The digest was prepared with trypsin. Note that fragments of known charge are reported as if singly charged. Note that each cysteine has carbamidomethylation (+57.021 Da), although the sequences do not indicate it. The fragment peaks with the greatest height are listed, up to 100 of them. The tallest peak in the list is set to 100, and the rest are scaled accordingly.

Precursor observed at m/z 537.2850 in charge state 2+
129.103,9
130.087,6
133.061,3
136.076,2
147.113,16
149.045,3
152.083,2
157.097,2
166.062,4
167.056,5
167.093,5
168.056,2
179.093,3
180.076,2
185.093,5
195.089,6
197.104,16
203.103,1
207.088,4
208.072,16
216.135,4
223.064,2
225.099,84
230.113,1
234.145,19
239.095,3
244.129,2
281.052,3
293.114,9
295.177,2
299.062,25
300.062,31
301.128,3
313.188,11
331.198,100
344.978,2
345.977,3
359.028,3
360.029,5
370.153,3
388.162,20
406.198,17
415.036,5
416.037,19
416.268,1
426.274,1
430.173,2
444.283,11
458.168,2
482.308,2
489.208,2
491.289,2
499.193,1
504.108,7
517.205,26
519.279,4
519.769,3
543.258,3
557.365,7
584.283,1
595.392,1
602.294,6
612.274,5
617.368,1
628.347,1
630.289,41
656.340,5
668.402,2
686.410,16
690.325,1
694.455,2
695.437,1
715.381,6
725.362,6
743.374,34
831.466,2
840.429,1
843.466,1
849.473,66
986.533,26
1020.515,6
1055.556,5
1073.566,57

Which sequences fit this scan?
1. SHYELLPSK, 99%

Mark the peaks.
129.103 y1-H2O | 130.087 y1-NH3 | 136.076 Imm-Y | 147.113 y1 | 157.097 int PS-CO | 185.093 int PS | 197.104 a2 | 207.088 b2-H2O | 216.135 y2-H2O | 225.099 b2 | 234.145 y2 | 293.114 int YE | 301.128 int HY | 313.188 y3-H2O | 331.198 y3 | 370.153 b3-H2O | 388.162 b3 | 406.198 int YEL | 426.274 y4-H2O | 430.173 int HYE | 444.283 y4 | 489.208 a4 | 499.193 b4-H2O | 517.205 b4 | 519.279 int YELL | 543.258 int HYEL | 557.365 y5 | 602.294 a5 | 612.274 b5-H2O | 630.289 b5 | 668.402 y6-H2O | 686.410 y6 | 715.381 a6 | 725.362 b6-H2O | 743.374 b6 | 831.466 y7-H2O | 840.429 b7 | 849.473 y7 | 986.533 y8 | 1073.566 precursor